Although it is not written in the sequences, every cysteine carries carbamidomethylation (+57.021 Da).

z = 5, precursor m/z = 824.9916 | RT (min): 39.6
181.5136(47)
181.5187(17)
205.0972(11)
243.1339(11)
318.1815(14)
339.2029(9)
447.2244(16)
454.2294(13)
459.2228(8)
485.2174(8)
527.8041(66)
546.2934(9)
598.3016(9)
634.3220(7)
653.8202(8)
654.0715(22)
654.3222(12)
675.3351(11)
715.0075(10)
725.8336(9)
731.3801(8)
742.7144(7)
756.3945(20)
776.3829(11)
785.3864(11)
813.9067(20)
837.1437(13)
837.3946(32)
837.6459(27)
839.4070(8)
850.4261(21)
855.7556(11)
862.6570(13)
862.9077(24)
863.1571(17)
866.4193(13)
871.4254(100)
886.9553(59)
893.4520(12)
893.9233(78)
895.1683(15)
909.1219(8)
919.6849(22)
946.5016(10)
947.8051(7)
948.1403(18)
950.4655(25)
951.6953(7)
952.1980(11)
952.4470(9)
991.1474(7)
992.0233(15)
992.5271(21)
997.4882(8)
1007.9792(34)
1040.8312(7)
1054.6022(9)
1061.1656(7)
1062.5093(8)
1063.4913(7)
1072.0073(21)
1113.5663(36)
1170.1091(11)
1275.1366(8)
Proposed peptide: GFLEVETPMMNM(+15.99)IPGGAAARPFVTHHNDLNMQLYM(+15.99)R (confidence 25%); GFLEVETPM(+15.99)MNMIPGGAAARPFVTHHNDLNMQLYM(+15.99)R (confidence 25%); GFLEVETPMM(+15.99)NMIPGGAAARPFVTHHNDLNMQLYM(+15.99)R (confidence 25%); GFLEVETPMMNMIPGGAAARPFVTHHNDLNM(+15.99)QLYM(+15.99)R (confidence 10%)
The fragments leave the site open.
Protein: Lysine--tRNA ligase (CHLRE_03g160500v5, A8J7C8) | Protein positions: 270-305 | Neutral mass: 4119.922 Da
Matched peaks for the leading candidate:
- 871.4254: y23+++
- 447.2244: b4
- 318.1815: b3
- 776.3829: b7
- 205.0972: b2
- 675.3351: b6
- 725.8336: y11++
- 546.2934: b5
- 598.3016: y4
- 485.2174: y3
- 909.1219: y24+++

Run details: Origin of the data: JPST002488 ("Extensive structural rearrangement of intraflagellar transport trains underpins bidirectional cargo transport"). Sample species: Chlamydomonas reinhardtii. Conditions of this sample: strain: CC-4422 (dhc1b-3, mt+); genotype: dhc1b-3 temperature-sensitive dynein-2 heavy chain mutant; material: cilia; treatment: 34 °C for 10 hours, in situ DSSO cross-linking; medium: Tris-acetate-phosphate (TAP); extract: DSSO cross-linked peptides, size exclusion chromatography fraction; fraction: SEC B2. Peptides were generated by digestion with trypsin. Instrument of acquisition: Orbitrap Eclipse.